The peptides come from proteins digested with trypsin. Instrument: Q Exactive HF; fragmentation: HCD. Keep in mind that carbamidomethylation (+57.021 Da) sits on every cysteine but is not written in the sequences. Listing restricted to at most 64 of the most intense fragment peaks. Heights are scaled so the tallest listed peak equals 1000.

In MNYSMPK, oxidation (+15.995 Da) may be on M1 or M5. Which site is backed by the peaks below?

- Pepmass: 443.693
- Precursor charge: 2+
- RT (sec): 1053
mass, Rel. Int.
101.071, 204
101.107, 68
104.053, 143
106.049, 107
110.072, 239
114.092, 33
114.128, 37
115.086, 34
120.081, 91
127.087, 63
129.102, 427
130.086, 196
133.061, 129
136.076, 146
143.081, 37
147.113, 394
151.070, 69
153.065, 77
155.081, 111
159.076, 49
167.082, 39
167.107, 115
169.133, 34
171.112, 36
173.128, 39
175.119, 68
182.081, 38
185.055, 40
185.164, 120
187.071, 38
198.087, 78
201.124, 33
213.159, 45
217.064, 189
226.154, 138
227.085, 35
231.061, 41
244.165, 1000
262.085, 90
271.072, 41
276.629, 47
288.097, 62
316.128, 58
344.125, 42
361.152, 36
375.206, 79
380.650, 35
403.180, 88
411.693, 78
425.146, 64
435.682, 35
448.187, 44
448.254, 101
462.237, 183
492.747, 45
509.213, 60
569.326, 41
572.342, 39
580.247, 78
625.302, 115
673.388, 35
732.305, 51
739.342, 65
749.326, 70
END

Supporting ion data: b2 at 262.085, y4 at 462.237 and y5 at 625.302. Fit: M1, not M5. M1 carries the modification: M(ox)NYSMPK.

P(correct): 99%
Fragment matches: K immonium 101.107, M immonium 104.053, y1-H2O 129.102, y1-NH3 130.086, Y immonium 136.076, y1 147.113, b2-CH4SO 198.087, y2-H2O 226.154, y2 244.165, b2 262.085, b3-CH4SO 361.152, y3 375.206, precursor-CH4SO^2 411.693, b3 425.146, y4 462.237, y5 625.302, y6 739.342